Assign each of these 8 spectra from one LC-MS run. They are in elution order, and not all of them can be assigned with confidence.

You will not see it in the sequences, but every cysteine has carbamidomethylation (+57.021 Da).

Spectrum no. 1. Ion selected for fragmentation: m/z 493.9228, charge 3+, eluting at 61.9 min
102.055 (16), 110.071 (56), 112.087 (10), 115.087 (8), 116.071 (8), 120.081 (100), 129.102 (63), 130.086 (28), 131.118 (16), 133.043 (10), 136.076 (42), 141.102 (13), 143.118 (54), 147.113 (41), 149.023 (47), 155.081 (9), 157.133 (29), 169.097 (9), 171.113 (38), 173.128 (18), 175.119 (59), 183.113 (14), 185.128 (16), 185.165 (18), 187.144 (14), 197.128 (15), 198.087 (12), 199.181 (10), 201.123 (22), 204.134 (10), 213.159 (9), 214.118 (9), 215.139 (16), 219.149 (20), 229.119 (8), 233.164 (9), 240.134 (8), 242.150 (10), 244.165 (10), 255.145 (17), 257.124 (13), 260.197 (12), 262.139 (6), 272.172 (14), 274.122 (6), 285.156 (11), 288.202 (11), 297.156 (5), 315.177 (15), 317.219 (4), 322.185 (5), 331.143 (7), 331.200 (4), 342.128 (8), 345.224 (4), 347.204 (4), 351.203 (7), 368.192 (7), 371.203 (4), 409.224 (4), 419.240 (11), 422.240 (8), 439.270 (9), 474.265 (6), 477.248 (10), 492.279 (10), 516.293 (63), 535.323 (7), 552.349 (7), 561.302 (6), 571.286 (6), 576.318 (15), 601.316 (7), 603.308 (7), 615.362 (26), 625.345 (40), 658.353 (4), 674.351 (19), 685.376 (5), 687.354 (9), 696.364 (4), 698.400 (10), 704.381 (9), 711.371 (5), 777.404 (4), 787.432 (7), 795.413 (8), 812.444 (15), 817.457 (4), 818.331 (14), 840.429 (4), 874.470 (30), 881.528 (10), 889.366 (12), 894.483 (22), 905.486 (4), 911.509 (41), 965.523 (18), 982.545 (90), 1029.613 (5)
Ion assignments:
120.081	F immonium
129.102	y1-18
147.113	y1
130.086	y1-17
219.149	a2
133.043	C(cam) immonium
601.316	y5-17
262.139	y2
905.486	y8
First choice: FVPACSSIDKLDK
Conf.: high
Precursor error: +1.8 ppm
Explained intensity: 17%
Taxon: Schistosoma mansoni

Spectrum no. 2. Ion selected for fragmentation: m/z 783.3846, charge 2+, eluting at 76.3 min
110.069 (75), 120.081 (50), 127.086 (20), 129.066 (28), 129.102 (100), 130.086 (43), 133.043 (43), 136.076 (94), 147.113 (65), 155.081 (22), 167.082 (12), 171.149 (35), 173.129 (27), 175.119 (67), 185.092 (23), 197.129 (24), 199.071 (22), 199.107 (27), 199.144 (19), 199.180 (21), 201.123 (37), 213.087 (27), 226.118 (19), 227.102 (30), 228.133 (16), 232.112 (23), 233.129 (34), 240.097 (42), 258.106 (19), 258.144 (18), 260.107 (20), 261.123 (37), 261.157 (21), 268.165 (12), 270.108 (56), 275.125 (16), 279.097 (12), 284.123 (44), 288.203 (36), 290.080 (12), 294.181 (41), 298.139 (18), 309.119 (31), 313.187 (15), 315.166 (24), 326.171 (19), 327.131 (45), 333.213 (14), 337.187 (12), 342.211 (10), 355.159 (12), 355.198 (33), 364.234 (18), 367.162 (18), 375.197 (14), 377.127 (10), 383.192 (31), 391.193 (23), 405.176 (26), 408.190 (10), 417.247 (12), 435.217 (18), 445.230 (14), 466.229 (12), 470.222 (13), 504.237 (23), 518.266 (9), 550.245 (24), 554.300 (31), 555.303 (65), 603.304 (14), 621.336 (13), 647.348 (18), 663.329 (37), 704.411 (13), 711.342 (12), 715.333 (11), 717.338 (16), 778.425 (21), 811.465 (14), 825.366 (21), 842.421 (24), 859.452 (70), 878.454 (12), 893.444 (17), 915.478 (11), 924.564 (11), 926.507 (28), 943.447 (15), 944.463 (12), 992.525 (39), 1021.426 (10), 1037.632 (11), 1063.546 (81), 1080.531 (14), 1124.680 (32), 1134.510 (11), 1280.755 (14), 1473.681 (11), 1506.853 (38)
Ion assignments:
129.102	y1-18
859.452	y8
147.113	y1
120.081	F immonium
130.086	y1-17
133.043	C(cam) immonium
663.329	y6
171.149	a2
842.421	y8-17
550.245	y5
199.144	b2
435.217	y4
First choice: VVCSFNPVIDNSSK
Conf.: high
Precursor error: -0.6 ppm
Explained intensity: 20%
Taxon: Schistosoma mansoni
Probably co-isolated: GPDYLECEVENGGK, 2+, precursor 783.84. Ions: b2 155.081, y3 261.157, b3 270.108, y4 375.197, y5 504.237, y6 603.304, y9 1021.426, y10 1134.510

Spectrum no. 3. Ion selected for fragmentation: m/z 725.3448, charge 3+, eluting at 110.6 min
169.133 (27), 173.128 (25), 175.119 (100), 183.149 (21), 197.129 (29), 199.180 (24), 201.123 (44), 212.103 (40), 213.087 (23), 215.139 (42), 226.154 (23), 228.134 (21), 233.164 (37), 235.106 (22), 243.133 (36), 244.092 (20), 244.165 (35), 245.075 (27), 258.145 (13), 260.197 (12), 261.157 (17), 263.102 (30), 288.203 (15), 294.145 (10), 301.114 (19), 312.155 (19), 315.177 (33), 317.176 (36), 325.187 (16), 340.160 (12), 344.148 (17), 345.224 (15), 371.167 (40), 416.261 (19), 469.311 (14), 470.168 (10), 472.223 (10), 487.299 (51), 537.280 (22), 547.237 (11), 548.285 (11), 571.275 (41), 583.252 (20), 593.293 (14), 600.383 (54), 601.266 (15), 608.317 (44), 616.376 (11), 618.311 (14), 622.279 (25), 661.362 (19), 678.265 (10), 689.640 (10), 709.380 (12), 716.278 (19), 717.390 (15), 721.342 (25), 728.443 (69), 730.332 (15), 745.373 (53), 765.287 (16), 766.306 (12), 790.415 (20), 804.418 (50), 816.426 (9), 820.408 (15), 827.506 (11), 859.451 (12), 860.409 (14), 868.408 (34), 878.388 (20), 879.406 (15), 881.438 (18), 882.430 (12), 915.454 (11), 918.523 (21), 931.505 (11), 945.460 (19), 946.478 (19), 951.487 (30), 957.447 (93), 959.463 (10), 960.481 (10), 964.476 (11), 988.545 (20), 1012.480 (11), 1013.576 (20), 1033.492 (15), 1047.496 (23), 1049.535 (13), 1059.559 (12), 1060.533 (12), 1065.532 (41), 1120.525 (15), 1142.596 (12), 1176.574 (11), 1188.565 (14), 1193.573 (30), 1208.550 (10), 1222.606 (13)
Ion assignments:
175.119	y1
728.443	y7
600.383	y6
487.299	y5
1013.576	y10
416.261	y4
301.114	b3
345.224	y3
827.506	y8
First choice: NADMEPVM[Oxidation]QEDAVQIAAVAR
Conf.: moderate
Could also be: NADM[Oxidation]EPVMQEDAVQIAAVAR - very low
The fragments leave the site open.

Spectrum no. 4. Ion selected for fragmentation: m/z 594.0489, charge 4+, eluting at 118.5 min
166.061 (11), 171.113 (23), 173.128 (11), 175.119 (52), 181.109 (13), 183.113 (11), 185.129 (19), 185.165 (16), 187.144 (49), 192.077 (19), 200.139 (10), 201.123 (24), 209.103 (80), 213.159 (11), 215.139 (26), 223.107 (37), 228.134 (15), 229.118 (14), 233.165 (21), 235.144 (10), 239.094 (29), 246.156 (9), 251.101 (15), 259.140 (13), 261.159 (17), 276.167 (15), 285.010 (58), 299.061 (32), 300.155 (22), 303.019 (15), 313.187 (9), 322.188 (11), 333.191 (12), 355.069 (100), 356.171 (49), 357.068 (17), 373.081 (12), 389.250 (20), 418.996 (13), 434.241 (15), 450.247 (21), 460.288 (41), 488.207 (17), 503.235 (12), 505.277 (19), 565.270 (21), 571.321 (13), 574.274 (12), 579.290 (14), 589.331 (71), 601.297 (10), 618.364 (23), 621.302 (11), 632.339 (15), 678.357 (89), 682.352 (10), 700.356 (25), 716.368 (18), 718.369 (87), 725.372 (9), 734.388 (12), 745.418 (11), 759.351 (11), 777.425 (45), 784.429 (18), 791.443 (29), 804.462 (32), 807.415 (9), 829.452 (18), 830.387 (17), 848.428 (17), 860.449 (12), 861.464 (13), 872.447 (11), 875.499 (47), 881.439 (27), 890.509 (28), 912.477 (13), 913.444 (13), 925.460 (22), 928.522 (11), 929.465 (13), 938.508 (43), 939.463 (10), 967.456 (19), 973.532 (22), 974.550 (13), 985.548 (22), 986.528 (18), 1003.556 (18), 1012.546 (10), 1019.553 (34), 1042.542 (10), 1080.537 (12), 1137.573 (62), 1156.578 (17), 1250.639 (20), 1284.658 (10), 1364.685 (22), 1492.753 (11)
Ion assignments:
718.369	y6
209.103	b2
589.331	y5
1137.573	b11
175.119	y1
356.171	b3
460.288	y4
881.439	y7
700.356	y6-18
1364.685	b13
450.247	internal-QAHL
1250.639	b12
389.250	y3
967.456	b9
830.387	b8
276.167	y2
259.140	y2-17
181.109	a2
571.321	y5-18
503.235	b4
574.274	b5
1080.537	b10
322.188	internal-AHL
759.351	b7
1492.753	b14
939.463	a9
First choice: AHFFAGQAHLGLNQYEEALTR
Conf.: very high
Precursor error: +0.1 ppm
Explained intensity: 33%
Taxon: Schistosoma mansoni

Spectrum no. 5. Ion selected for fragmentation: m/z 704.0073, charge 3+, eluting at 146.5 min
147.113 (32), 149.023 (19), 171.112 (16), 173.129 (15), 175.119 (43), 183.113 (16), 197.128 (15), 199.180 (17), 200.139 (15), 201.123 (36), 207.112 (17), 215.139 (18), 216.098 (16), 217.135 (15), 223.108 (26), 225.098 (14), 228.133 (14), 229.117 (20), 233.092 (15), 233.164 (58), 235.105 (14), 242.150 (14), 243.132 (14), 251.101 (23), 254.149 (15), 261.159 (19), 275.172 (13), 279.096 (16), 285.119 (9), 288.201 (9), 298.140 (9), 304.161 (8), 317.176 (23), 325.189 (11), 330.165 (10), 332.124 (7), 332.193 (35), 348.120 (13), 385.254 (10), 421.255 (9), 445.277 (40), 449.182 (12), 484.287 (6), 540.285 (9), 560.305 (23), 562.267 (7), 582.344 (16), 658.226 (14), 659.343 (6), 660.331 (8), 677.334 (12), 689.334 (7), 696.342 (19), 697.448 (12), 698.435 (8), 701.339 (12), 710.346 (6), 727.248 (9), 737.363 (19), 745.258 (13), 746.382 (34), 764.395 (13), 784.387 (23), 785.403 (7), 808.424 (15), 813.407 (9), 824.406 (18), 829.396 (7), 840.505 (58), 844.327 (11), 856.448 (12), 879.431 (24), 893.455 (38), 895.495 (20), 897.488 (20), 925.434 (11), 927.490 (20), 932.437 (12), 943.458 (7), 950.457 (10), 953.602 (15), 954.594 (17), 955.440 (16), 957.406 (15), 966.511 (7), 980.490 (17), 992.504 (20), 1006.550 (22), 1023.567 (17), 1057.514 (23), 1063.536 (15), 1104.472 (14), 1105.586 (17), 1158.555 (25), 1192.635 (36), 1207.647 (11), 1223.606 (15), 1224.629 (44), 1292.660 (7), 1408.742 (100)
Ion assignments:
233.164	a2
445.277	y5
893.455	y8
1192.635	y11
201.123	y2-17
332.193	y4
746.382	y7
147.113	y1
560.305	y6
261.159	b2
200.139	y2-18
1104.472	b10
228.133	internal-IGG
275.172	y3
449.182	internal-FWD
925.434	y17(2+)
562.267	internal-IFWD
First choice: LFSCSADHSVIFWDIGGAK
Conf.: very high
Precursor error: +0.5 ppm
Explained intensity: 24%
Taxon: Schistosoma mansoni
Probably co-isolated: GHQSPVAFMIIASGLDSHLK, 3+, precursor 703.37. Ions: y4 484.287, b7 677.334, b8 824.406, y8 856.448, y9 927.490, b9 955.440

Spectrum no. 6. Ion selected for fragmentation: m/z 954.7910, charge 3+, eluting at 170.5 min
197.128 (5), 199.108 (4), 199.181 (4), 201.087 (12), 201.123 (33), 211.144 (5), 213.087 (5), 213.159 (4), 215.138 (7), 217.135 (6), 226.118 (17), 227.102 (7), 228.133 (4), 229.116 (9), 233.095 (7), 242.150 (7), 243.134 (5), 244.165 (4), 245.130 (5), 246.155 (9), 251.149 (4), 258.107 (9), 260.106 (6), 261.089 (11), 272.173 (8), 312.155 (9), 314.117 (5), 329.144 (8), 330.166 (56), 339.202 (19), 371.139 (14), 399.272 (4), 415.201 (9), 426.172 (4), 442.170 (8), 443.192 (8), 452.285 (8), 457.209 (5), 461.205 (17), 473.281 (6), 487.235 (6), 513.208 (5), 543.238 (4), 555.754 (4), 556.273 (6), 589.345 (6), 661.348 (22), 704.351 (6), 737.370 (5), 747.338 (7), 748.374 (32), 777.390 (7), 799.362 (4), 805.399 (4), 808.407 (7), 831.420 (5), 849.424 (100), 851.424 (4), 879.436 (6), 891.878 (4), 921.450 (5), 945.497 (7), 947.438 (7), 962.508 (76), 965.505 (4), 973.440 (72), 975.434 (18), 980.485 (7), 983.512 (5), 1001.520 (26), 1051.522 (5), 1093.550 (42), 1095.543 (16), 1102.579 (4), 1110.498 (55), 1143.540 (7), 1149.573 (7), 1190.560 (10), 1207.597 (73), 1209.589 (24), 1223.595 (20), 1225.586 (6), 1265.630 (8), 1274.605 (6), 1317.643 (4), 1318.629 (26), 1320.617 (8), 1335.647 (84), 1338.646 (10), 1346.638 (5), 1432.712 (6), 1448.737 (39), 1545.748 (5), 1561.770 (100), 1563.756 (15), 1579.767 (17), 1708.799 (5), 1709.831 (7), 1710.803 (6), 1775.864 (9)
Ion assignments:
1561.770	y13
973.440	y8
1110.498	y9
1093.550	y18-17(2+)
1223.595	y10
339.202	internal-PQL
371.139	b4-18
201.087	b2
1775.864	y15
312.155	internal-DVP
329.144	internal-AEQ
452.285	internal-PQLI
442.170	b5-18
272.173	y2
747.338	y6
879.436	y15-18(2+)
589.345	internal-PQLIH
260.106	internal-AMG
314.117	b3-18
513.208	b6-18
555.754	y9(2+)
First choice: EAMGAAEQWLDVPQLIHPEEMTNPR
Conf.: high
Precursor error: +1.2 ppm
Explained intensity: 29%

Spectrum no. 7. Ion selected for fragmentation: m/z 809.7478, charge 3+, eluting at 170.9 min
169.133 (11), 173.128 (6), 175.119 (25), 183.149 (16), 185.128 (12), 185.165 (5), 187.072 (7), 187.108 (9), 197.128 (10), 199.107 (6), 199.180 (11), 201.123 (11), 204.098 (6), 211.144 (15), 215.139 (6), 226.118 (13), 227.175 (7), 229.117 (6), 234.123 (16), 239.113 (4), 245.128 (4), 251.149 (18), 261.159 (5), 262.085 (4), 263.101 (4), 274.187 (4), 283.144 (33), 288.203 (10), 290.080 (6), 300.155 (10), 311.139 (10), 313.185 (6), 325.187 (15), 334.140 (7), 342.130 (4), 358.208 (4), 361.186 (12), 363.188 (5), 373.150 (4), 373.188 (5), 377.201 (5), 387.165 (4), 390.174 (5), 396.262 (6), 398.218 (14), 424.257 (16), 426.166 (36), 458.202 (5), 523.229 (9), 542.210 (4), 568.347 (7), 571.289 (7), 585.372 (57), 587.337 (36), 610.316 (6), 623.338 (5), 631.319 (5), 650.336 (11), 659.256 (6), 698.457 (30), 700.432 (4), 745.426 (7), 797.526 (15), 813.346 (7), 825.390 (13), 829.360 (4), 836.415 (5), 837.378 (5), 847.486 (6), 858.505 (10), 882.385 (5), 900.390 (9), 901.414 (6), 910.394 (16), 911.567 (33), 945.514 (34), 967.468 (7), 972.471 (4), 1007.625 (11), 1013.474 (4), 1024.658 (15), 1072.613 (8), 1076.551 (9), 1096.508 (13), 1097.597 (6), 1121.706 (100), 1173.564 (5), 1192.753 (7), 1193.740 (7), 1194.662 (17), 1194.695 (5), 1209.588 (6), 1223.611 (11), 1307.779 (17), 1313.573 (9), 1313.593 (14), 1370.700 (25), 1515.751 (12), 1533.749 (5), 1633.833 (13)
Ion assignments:
587.337	y5
234.123	a2
424.257	y7(2+)
361.186	b3
1072.613	y9
1209.588	b12-17
847.486	y7
631.319	b6-17
377.201	y3
700.432	y6
First choice: NFVLSSSATVYGEPQFLPLTEK
Conf.: high
Precursor error: -6.3 ppm
Explained intensity: 10%
Taxon: Schistosoma mansoni
Probably co-isolated: YFDAPLNVIPISIR, 2+, precursor 809.46. Ions: y1 175.119, y2 288.203, b2 311.139, b3 426.166, y5 585.372, y6 698.457, y7 797.526, y8 911.567, y10 1121.706

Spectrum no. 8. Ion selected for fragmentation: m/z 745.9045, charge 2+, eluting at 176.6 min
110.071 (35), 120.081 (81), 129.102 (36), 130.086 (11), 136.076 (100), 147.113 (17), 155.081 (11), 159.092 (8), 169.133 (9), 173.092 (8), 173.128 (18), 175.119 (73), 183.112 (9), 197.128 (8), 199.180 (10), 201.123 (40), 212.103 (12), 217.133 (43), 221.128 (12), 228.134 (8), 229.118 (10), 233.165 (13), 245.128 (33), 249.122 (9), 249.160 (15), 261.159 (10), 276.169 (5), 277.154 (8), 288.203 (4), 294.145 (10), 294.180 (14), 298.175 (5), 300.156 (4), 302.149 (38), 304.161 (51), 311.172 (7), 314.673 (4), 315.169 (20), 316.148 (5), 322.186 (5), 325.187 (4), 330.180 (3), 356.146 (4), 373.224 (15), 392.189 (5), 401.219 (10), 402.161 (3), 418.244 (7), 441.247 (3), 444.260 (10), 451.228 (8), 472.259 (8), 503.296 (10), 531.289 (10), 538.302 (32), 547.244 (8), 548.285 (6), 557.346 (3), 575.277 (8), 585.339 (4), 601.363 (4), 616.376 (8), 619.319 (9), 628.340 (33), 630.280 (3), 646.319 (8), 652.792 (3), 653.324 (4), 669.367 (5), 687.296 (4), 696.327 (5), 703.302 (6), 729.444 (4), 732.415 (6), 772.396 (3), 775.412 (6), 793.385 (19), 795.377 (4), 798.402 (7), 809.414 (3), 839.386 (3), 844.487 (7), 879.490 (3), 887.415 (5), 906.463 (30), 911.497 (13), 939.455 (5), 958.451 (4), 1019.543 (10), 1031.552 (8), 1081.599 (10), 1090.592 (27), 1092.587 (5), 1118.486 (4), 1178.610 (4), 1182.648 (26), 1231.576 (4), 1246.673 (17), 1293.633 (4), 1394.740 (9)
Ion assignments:
120.081	F immonium
175.119	y1
304.161	y2
217.133	a2
302.149	b3
245.128	b2
906.463	y8
1090.592	y10
793.385	y7
1246.673	y12
373.224	a4
401.219	b4
1019.543	y9
444.260	a5
228.134	internal-GVA
646.319	y6
575.277	y5
472.259	b5
585.339	b6
402.161	y3-17
557.346	a6
First choice: PFGVALLFAGVDER
Conf.: high
Precursor error: +1.0 ppm
Explained intensity: 38%

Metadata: organism=Schistosoma mansoni. Recorded for this sample: material: male head; time: adult, 45 days after mouse infection; sex: male. The digestion used trypsin.